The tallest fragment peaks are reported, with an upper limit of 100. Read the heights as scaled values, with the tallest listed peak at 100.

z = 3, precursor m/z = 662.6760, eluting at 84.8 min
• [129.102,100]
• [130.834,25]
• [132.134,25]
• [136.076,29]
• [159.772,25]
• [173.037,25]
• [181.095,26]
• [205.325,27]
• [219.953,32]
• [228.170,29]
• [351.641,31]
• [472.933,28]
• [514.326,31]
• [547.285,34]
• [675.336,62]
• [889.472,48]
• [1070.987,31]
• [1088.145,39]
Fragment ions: 181.095 is y3(2+), 547.285 is y5, 675.336 is y6, 889.472 is y8, 228.170 is b2
Candidate: KVPSEPTQTETLQSVGER
Estimated confidence: 90%
Modified residues: none
Chemical formula: C83H140N24O32
Bonds covered: 5 of 17
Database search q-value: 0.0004
Protein's organism: Physcomitrium patens
Measured neutral mass: 1985.006 Da
Order not shown by the fragments: K1-V2, P3-E10, T11-L12, S14-V15, G16-R18

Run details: Sample origin: Physcomitrium patens. Sample details: material: protonema; treatment: high light; time: 1 h; mixed genotypes: wild type background (plastid roGFP2 sensor line) and gr1 knockout. The proteins had been digested by trypsin. The instrument was Q Exactive, and the fragmentation method was HCD.